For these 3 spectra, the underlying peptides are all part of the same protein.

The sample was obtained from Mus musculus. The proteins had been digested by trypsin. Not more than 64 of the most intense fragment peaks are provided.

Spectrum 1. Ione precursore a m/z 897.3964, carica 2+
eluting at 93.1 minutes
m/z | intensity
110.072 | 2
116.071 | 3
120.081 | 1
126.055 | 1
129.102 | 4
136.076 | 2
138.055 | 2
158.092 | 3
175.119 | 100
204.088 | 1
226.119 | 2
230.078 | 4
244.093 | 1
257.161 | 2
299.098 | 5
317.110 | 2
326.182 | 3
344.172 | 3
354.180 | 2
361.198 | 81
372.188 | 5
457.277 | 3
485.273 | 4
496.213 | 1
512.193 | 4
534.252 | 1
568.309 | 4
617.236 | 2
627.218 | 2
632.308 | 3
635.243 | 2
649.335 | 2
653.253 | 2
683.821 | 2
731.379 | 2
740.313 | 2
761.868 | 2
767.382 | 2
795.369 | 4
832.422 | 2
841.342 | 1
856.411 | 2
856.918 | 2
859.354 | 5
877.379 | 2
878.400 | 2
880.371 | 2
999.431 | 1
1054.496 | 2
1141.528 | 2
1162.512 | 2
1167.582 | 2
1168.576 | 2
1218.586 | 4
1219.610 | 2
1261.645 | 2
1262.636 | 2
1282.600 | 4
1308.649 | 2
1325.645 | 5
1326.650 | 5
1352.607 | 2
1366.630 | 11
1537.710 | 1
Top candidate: KGADIM(ox)YTGTLDC(triox)WR
Confidence in the match: fairly high
Competing matches: none
Interpreted peaks:
136.076 immonium Y
158.092 y1-17
175.119 y1
244.093 int GAD
257.161 b3
344.172 y2-17
354.180 b4-18
361.198 y2
372.188 b4
457.277 a5
485.273 b5
512.193 y3
568.309 b6-64
627.218 y4
632.308 b6
740.313 y5
767.382 a7
795.369 b7
832.422 b8-64
841.342 y6
878.400 b8-18
880.371 y7-18
999.431 y8
1054.496 b10
1167.582 b11
1168.576 b11+i
1282.600 b12

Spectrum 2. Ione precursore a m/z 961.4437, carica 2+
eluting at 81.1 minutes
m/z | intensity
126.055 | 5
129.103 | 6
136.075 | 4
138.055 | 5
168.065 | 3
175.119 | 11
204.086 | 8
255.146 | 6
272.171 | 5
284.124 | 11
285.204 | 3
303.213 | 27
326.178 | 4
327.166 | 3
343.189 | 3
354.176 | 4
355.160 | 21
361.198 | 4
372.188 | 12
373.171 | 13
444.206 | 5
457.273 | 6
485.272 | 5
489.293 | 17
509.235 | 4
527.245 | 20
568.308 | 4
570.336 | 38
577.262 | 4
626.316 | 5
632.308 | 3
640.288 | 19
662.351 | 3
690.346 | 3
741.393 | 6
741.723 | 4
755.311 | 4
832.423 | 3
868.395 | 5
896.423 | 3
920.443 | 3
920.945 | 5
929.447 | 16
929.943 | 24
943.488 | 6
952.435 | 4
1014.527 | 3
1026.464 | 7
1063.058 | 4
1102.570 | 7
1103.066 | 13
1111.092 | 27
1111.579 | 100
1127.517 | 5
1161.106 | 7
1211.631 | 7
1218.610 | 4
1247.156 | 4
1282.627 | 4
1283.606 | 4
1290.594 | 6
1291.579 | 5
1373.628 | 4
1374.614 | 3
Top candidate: KGADIM(ox)YTGTLDC(triox)WRK
Confidence in the match: fairly high
Competing matches: none
Interpreted peaks:
129.103 y1-18
136.075 immonium Y
285.204 y2-18
303.213 y2
354.176 b4-18
355.160 b4-17
372.188 b4
485.272 b5
489.293 y3
568.308 b6-64
632.308 b6
640.288 y4
755.311 y5
832.423 b8-64
868.395 y6
896.423 b8
929.447 prec-64^2
929.943 prec-64^2+i
952.435 prec-18^2
1026.464 y8
1127.517 y9
1290.594 y10

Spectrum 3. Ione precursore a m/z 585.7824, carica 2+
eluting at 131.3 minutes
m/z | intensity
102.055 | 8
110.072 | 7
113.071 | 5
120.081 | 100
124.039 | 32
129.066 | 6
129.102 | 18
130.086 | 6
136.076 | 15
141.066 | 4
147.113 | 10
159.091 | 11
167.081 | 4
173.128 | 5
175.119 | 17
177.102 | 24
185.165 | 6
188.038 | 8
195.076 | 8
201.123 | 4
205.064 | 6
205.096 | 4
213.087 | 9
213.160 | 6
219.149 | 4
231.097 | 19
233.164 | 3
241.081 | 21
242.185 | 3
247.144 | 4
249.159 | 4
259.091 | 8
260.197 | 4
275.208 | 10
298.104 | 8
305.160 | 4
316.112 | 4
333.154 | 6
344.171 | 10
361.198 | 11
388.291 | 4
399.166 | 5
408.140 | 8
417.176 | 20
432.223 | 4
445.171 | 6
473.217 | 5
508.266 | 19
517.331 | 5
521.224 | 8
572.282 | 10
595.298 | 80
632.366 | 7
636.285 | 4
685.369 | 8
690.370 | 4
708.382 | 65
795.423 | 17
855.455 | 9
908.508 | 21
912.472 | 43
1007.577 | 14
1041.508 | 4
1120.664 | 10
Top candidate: EQ(deam)GFLSFWR
Confidence in the match: high
Competing matches: none
Interpreted peaks:
102.055 a1
120.081 immonium F
159.091 immonium W
173.128 int LS-28
175.119 y1
177.102 int GF-28
201.123 int LS
205.096 int GF
231.097 a2
241.081 b2-18
259.091 b2
298.104 b3-18
316.112 b3
344.171 y2-17
361.198 y2
445.171 b4-18
508.266 y3
595.298 y4
690.370 y5-18
708.382 y5
855.455 y6
912.472 y7
1041.508 y8

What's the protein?
ADP/ATP translocase 1 (Slc25a4, P48962).

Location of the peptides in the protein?
EQGFLSFWR (64-72), KGADIMYTGTLDCWR (245-259), KGADIMYTGTLDCWRK (245-260).

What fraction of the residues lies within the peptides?
That is 25 of 298 residues, so 8%.